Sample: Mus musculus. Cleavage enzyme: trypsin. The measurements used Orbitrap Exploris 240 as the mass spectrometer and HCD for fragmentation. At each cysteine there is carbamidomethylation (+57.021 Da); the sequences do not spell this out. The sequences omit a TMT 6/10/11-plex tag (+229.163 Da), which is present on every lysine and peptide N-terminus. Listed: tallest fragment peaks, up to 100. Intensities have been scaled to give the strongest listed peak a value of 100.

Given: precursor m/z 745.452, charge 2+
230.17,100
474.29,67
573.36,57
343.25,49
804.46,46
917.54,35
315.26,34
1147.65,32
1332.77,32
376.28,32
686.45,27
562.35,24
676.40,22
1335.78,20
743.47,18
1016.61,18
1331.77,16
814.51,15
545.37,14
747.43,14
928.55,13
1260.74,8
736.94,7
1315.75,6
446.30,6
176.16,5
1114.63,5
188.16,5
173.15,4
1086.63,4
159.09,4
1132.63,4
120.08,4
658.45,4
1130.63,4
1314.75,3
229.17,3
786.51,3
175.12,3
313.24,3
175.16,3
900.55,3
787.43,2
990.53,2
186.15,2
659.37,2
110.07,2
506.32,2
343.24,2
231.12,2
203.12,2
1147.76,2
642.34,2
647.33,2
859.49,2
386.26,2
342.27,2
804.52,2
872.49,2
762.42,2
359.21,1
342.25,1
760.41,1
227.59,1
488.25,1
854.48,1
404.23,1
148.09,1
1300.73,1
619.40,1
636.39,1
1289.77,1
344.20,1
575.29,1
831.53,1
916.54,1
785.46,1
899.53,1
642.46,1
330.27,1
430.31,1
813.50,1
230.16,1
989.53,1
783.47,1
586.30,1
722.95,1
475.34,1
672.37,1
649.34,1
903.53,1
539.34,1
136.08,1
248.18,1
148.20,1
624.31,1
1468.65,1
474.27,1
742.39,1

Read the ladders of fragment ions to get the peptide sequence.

A precursor at m/z 745.452 with charge 2+ means a neutral mass of 1488.889 Da.

y ladder, read from the C-terminal end, beginning with water plus a proton (19.018):
y1 376.28: +357.26 = K(+229.16)
y2 562.35: +186.07 = W
y3 676.40: +114.05 = N
y4 747.43: +71.03 = A
y5 804.46: +57.03 = G
y6 917.54: +113.08 = L/I
y7 1016.61: +99.07 = V
y8 1147.65: +131.04 = M
The gap from the last y ion to the whole peptide (MH+) is 342.25, which corresponds to L/I with the terminal +229.16

b series, N-terminal residue first, counted from a proton (1.007):
b1 343.25: +342.24 = L/I with the terminal +229.16
b2 474.29: +131.04 = M
b3 573.36: +99.07 = V
b4 686.45: +113.09 = L/I
b5 743.47: +57.02 = G
b6 814.51: +71.04 = A
b7 928.55: +114.04 = N
b8 1114.63: +186.08 = W
Gap between the last b ion and the whole peptide (MH+, less water): 357.26 = K(+229.16)

The matched peptide is IMVLGANWK, calculated mass 1488.889 Da. Telling L from I takes more than these masses.

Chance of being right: 0.99
Explained peaks:
intact tag	230.17
b(2)	474.29
b(3)	573.36
b(1)	343.25
y(5)	804.46
y(6)	917.54
a(1)	315.26
y(8)	1147.65
y(1)	376.28
b(4)	686.45
y(2)	562.35
y(3)	676.40
b(5)	743.47
y(7)	1016.61
b(6)	814.51
a(3)	545.37
y(4)	747.43
b(7)	928.55
prec-NH3^2+	736.94
a(2)	446.30
b(8)	1114.63
a(8)	1086.63
Imm-W	159.09
a(4)	658.45
a(6)	786.51
a(7)	900.55
y(5)-NH3	787.43
y(3)-NH3	659.37
internal MV	231.12
internal MV-CO	203.12
internal MVL	344.20